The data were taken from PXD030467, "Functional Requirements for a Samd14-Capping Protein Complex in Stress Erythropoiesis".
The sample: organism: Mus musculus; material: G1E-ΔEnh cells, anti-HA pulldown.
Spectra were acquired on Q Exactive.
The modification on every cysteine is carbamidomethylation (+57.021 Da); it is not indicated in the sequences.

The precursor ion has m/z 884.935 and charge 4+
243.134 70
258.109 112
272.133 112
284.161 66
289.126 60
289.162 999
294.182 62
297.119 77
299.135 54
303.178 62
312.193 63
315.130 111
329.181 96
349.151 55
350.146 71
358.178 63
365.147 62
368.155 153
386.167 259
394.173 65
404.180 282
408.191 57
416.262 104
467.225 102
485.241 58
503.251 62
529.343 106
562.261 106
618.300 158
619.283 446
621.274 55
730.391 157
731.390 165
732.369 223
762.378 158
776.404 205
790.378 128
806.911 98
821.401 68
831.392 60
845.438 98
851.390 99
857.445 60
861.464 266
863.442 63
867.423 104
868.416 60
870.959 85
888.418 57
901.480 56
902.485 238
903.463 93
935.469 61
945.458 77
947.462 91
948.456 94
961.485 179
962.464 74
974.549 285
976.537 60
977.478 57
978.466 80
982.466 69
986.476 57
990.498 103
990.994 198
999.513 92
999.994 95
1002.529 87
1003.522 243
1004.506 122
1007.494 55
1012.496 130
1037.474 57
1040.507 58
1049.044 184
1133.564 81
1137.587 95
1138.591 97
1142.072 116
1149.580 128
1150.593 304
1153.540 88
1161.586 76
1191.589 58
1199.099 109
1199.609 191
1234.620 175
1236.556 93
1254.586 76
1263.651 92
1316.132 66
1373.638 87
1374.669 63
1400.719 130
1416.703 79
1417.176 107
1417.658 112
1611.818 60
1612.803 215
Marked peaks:
mz,ion
289.162,y2
619.283,y6
1150.593,y11
404.180,b5
386.167,b5-H2O
1003.522,y10
902.485,y9
732.369,y7
1612.803,y15
990.994,y18-NH3++
1199.609,y21++ isotope
1049.044,y19++
1234.620,y22++
1400.719,y13
1142.072,y20++
258.109,b3-H2O
272.133,y2-NH3
315.130,b4-H2O
1199.099,y21++
562.261,y5
990.498,y18-H2O++
845.438,y8
806.911,y15++
329.181,int(TGAV)
1236.556,b13-H2O
1263.651,y12
999.513,y18++
870.959,y16++
1133.564,y11-NH3
978.466,y26+++
1416.703,y25++
1254.586,b13
350.146,int(PDH)
1316.132,y23++
358.178,y7-NH3++
365.147,int(SNY)
503.251,b6
935.469,y17++
1040.507,y19-NH3++
485.241,b6-H2O
986.476,y10-NH3
888.418,b10-H2O
349.151,int(NYA)
Call: SSTGAVTTSNYANWVQQ[Deamidated]KPDHLFTGLIGGTN[Deamidated]NR, probability 0.75 or SSTGAVTTSNYANWVQ[Deamidated]QKPDHLFTGLIGGTN[Deamidated]NR, probability 0.20
The doubt is over which residue is modified.